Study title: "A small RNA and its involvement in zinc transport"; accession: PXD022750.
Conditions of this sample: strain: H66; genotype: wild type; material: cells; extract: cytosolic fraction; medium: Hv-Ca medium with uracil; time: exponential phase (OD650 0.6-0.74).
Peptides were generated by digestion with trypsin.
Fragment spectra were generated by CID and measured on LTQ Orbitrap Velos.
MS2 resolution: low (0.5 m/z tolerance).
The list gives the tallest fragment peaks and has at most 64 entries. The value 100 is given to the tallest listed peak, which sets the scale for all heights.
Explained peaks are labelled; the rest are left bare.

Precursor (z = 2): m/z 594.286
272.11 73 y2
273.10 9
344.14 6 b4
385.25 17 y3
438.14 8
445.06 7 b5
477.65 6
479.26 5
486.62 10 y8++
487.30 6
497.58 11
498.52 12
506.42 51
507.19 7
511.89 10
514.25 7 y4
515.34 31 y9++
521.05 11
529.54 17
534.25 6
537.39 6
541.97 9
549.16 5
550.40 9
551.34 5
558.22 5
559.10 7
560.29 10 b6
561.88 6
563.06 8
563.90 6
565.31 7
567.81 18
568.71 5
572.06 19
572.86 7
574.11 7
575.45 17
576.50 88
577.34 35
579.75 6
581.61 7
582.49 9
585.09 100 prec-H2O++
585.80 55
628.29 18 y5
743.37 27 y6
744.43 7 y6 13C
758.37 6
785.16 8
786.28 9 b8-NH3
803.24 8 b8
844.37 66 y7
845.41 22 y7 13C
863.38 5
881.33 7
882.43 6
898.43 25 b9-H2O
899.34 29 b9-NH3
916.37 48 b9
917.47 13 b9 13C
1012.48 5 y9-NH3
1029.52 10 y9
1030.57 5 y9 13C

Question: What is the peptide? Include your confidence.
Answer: SAGQTDNEIPR
Confidence in the match: high, 99%

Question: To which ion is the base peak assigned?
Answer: m/z 585.09 is identified as prec-H2O++, representing the whole peptide after loss of water.

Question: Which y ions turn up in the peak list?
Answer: y2, y3, y4, y5, y6, y7, y8 and y9.